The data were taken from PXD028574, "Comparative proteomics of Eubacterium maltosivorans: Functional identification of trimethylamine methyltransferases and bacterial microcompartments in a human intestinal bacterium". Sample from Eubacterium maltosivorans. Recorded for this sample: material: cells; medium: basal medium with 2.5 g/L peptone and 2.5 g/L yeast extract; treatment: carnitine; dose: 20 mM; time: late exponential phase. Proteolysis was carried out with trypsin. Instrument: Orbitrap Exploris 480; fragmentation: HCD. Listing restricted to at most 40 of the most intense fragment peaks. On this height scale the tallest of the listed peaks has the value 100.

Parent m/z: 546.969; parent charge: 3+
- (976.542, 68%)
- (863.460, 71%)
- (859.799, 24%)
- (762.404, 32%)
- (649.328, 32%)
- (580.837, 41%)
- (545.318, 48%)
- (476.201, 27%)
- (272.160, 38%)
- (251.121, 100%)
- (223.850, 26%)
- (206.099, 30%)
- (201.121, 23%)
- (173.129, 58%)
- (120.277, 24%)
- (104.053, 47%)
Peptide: MFTVAILTLSDKGSR (confidence 0.90)
Modifications: none | Formula: C72H123N19O22S | Calculated monoisotopic mass: 1637.8811 Da | Share of listed intensity explained: 65% | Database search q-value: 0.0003 | Source protein: MogA/MoaB family molybdenum cofactor biosynthesis protein (CPZ25_005550, A0A4P9C691) | Species: Eubacterium maltosivorans | Neutral mass: 1637.885 Da | Stretches of unproven order: M1-V4, T8-L9, S10-R15
Matched peaks: y6 649.328, y8 863.460, y9 976.542, y10++ 545.318, y11++ 580.837, a2 251.121, int(TVA) 272.160, M immonium 104.053